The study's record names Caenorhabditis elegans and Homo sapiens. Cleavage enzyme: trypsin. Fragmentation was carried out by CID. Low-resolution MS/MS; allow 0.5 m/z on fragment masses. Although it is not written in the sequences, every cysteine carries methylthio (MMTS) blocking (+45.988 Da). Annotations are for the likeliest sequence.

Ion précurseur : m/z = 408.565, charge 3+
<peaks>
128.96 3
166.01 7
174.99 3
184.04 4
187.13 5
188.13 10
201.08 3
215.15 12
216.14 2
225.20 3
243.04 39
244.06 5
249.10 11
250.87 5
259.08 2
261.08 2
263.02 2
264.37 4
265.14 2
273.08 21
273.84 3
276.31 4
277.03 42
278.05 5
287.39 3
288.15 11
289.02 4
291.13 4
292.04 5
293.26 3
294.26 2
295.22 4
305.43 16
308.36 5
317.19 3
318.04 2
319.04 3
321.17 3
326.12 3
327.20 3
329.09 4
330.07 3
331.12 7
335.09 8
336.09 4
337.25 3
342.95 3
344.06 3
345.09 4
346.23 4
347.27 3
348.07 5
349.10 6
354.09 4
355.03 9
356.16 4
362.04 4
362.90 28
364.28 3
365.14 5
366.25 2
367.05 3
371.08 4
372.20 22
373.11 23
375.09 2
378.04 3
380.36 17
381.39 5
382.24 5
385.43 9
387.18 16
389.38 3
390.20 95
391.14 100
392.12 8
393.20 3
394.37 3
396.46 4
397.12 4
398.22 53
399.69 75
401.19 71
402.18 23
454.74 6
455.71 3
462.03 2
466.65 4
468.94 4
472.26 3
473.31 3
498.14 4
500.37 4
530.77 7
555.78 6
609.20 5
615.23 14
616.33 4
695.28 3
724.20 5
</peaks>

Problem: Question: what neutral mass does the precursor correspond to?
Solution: 1222.673 Da = 3 × (m/z − 1.00728).

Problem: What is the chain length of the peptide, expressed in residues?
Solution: The peptide is 10 residues long.

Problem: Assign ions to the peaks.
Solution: y2 288.15 | y3 401.19 | y4 500.37 | y5 615.23 | b2 292.04 | b3 349.10 | b5 609.20 | b5++ 305.43 | b6 724.20 | b6++ 362.90 | y3 isotope 402.18 | y5 isotope 616.33

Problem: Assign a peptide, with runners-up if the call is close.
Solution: YKGIM[+15.9949]DVLIR 99%

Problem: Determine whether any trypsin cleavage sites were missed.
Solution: Total missed: 1 (after K2).